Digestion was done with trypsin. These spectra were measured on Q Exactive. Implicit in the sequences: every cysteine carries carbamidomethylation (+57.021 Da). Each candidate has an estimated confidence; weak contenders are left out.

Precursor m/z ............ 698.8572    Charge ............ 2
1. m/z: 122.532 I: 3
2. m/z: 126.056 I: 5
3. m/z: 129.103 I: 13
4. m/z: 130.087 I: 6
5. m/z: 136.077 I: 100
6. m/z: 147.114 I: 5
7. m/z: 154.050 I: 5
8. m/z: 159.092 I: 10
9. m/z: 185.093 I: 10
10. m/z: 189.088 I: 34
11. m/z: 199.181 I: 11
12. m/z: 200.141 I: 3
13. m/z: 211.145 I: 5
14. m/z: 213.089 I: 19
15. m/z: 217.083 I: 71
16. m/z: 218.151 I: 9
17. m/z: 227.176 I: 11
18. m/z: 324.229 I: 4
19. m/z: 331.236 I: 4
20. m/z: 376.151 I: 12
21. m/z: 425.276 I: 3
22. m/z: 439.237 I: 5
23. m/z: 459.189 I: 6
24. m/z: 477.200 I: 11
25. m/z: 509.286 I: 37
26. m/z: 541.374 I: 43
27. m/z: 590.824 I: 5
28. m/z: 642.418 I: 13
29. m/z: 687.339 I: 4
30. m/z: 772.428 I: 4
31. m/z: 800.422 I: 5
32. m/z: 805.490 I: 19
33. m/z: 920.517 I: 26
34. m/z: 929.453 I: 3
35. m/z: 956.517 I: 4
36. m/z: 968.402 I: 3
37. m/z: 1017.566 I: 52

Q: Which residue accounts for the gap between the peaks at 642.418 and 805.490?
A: Taking the difference yields 163.072, in agreement with tyrosine (Y), residue mass 163.063.

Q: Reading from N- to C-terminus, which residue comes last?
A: Lysine [K].

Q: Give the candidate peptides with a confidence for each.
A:
* SEYPDYTPLLAK [99%]

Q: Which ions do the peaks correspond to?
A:
mz,ion
129.103,y1-H2O
130.087,y1-NH3
136.077,Y immonium
147.114,y1
185.093,int. PD-CO
189.088,a2
199.181,int. LL-CO
200.141,y2-H2O
211.145,int. PL
213.089,int. PD
217.083,b2
218.151,y2
227.176,int. LL
324.229,int. PLL
331.236,y3
376.151,int. YPD
425.276,int. TPLL
459.189,b4-H2O
477.200,b4
509.286,y9++
541.374,y5
590.824,y10++
642.418,y6
687.339,int. PDYTPL
805.490,y7
920.517,y8
1017.566,y9

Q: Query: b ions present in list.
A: b2 and b4.

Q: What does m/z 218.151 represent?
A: Ion: y2. m/z: 218.151. Corresponds to the last 2 residues (AK), charge 1+.